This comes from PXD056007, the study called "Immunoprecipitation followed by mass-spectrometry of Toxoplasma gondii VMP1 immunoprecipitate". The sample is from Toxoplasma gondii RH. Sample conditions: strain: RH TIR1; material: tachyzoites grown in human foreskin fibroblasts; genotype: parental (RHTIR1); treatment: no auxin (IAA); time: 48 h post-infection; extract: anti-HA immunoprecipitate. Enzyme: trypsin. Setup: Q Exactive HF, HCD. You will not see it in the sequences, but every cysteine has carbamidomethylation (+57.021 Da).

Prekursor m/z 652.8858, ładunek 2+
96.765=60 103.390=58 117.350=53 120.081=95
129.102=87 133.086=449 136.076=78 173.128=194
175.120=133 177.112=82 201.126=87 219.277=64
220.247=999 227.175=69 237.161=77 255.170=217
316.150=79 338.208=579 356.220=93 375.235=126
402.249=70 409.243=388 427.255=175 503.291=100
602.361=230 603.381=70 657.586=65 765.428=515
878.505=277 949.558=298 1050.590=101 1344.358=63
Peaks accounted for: 175.120 [y1 +R], 375.235 [y3 +SL], 503.291 [y4 +Q], 602.361 [y5 +V], 765.428 [y6 +Y], 878.505 [y7 +L], 949.558 [y8 +A], 1050.590 [y9 +T], 255.170 [b2 +[+27.9949]-IL], 356.220 [b3 +T], 427.255 [b4 +A], 237.161 [b2-H2O], 338.208 [b3-H2O], 409.243 [b4-H2O], 227.175 [a2], 136.076 [immonium Y]
Peptide matches:
#1 [+27.9949]-ILTALYVQSLR (90%)
Monoisotopic mass: 1303.7500 Da | Error: +5.4 ppm | Explained intensity: 57% | Cleavages seen: 8 of 10 | Precursor neutral mass: 1303.757 Da | Residues the ladder does not order: I1-L2, S9-L10